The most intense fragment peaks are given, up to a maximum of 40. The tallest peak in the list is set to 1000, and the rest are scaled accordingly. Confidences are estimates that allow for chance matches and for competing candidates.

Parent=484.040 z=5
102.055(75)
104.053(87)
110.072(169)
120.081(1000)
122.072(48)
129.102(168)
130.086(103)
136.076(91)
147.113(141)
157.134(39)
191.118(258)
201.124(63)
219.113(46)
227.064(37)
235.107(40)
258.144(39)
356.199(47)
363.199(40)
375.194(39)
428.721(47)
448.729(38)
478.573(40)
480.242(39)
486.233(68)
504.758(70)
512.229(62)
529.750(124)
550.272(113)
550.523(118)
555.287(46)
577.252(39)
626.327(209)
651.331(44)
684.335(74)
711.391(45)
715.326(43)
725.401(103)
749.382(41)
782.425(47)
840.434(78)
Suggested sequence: AFFTDRYLQEHPEAHGQIEK
Confidence: 0.90
Runners-up: none close
Modified residues: none
Intensity explained: 60%
Bonds covered: 6 of 19
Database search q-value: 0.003
Order taken from the database: A1-F2, T4-H11, P12-E13, H15-E19
Explained peaks:
* 102.055 = immonium E
* 110.072 = immonium H
* 120.081 = immonium F
* 129.102 = y1-H2O
* 130.086 = y1-NH3
* 136.076 = immonium Y
* 147.113 = y1
* 191.118 = a2
* 219.113 = b2
* 258.144 = y2-H2O
* 356.199 = y6(2+)
* 504.758 = y9(2+)
* 684.335 = y17(3+)
* 711.391 = y6
* 749.382 = y13-H2O(2+)
* 782.425 = y7

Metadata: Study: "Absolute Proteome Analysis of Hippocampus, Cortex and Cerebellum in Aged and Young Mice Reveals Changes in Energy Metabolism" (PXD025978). Source species: Mus musculus. Sample details: strain: C57BL/10J; extract: SDS lysate, MED FASP LysC and trypsin digest. Protease used: trypsin. Which instrument and fragmentation? Q Exactive HF and HCD.